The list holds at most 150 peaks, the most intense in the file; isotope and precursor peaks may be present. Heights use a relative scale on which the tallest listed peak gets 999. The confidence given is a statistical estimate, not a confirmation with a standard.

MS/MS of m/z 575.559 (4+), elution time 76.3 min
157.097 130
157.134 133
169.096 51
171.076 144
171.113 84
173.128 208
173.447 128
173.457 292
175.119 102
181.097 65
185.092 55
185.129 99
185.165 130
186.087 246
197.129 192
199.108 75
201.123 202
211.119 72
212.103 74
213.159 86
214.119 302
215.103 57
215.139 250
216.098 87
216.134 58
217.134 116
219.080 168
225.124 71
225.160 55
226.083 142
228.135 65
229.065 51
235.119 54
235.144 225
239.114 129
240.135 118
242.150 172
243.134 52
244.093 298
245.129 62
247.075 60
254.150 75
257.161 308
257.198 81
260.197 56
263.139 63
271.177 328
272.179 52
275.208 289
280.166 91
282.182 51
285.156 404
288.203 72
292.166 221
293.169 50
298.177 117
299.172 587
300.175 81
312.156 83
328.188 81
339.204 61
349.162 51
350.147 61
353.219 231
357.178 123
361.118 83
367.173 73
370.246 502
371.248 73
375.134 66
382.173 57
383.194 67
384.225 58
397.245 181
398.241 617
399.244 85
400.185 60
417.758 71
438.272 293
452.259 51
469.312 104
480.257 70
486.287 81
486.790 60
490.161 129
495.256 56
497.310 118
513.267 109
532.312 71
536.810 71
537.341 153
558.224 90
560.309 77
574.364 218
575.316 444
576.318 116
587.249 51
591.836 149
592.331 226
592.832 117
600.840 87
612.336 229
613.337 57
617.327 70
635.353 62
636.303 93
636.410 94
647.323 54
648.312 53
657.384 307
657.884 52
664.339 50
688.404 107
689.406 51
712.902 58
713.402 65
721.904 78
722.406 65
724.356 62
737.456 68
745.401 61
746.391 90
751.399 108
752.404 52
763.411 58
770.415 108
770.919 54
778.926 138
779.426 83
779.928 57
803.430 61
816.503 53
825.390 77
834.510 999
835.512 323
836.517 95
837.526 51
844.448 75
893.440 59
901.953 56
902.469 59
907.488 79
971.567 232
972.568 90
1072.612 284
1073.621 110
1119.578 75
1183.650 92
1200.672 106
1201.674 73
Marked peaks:
m/z 157.10: b2
m/z 186.09: int. GGA
m/z 214.12: b3
m/z 242.15: int. GAL
m/z 257.16: a4
m/z 257.20: y2-H2O
m/z 275.21: y2
m/z 280.17: int. PTV-H2O
m/z 285.16: b4
m/z 298.18: int. PTV
m/z 299.17: int. GGAL
m/z 300.18: int. GGAL isotope
m/z 328.19: int. LVD
m/z 349.16: int. QTH-H2O
m/z 357.18: int. NEI
m/z 361.12: int. DMN
m/z 367.17: int. QTH
m/z 370.25: a5
m/z 371.25: a5 isotope
m/z 375.13: int. MNE
m/z 397.25: int. PTVV
m/z 398.24: b5
m/z 399.24: b5 isotope
m/z 417.76: y7++
m/z 438.27: y3
m/z 469.31: a6
m/z 480.26: int. IQTH
m/z 486.29: y8++
m/z 486.79: y8++ isotope
m/z 490.16: int. DMNE
m/z 497.31: b6
m/z 536.81: y9++
m/z 537.34: y4
m/z 560.31: int. PTVVY
m/z 591.84: y10-H2O++
m/z 592.33: y10-NH3++
m/z 592.83: y10-NH3++ isotope
m/z 600.84: y10++
m/z 612.34: b7
m/z 613.34: b7 isotope
m/z 636.41: y5
m/z 657.38: y11++
m/z 657.88: y11++ isotope
m/z 688.40: int. PTVVYK
m/z 689.41: int. PTVVYK isotope
m/z 712.90: y12-H2O++
m/z 713.40: y12-H2O++ isotope
m/z 721.90: y12++
m/z 722.41: y12++ isotope
m/z 724.36: b14-H2O++
m/z 737.46: y6
m/z 770.42: y13-NH3++
m/z 770.92: y13-NH3++ isotope
m/z 778.93: y13++
m/z 779.43: y13++ isotope
m/z 779.93: y13++ 2nd isotope
m/z 816.50: y7-H2O
m/z 834.51: y7
m/z 835.51: y7 isotope
m/z 836.52: y7 2nd isotope
m/z 837.53: y7 3rd isotope
m/z 844.45: y14++
m/z 893.44: y15-NH3++
m/z 901.95: y15++
m/z 971.57: y8
m/z 972.57: y8 isotope
m/z 1072.61: y9
m/z 1073.62: y9 isotope
m/z 1183.65: y10-NH3
m/z 1200.67: y10
m/z 1201.67: y10 isotope
Plausible peptides:
  VGGALVDMNEIQTHPTVVYKK (firm, 99%)
Formula: C102H167N27O31S; Theoretical neutral mass: 2298.2042 Da; Cleavages seen: 18 of 20; Taxon: Fusobacterium nucleatum; Neutral mass: 2298.207 Da; Residues the ladder does not order: V1-G2

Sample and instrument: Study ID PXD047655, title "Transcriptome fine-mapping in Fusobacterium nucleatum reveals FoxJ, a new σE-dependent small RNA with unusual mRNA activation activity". Taxon: Fusobacterium nucleatum subsp. nucleatum ATCC 23726. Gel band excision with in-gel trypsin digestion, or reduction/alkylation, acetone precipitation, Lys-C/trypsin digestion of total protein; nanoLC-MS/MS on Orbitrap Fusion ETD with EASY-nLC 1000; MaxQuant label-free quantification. Sample details: strain: ATCC 23726; material: cells; genome: NZ_CP028109.1. The proteins had been digested by trypsin. The measurements used Orbitrap Fusion as the mass spectrometer and HCD for fragmentation.